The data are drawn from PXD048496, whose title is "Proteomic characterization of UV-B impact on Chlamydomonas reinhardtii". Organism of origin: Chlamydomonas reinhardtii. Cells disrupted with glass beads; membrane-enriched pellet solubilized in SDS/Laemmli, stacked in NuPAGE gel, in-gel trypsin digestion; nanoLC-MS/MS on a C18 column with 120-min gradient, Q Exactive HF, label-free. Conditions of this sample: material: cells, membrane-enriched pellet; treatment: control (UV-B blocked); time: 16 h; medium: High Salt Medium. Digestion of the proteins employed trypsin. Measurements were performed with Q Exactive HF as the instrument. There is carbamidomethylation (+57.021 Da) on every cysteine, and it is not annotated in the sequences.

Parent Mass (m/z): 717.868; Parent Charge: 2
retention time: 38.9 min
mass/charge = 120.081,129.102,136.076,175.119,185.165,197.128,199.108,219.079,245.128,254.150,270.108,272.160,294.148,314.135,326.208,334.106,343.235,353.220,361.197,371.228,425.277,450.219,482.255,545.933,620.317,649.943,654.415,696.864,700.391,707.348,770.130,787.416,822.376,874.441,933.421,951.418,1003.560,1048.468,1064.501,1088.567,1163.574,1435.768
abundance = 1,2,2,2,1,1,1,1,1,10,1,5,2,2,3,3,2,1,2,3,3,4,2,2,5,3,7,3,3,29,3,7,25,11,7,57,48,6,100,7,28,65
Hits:
* GTLVIEDSGIGMSR 0.99
PTMs: none
Chemical formula: C59H103N17O22S
Calculated mass: 1433.7184 Da
Cleavages seen: 7 of 13
Measured neutral mass: 1433.721 Da
Interpreted peaks: 175.119 [y1] | 620.317 [y6] | 707.348 [y7] | 822.376 [y8] | 951.418 [y9] | 1064.501 [y10] | 1163.574 [y11] | 272.160 [b3] | 371.228 [b4] | 254.150 [b3-H2O] | 353.220 [b4-H2O] | 343.235 [a4] | 219.079 [int MS]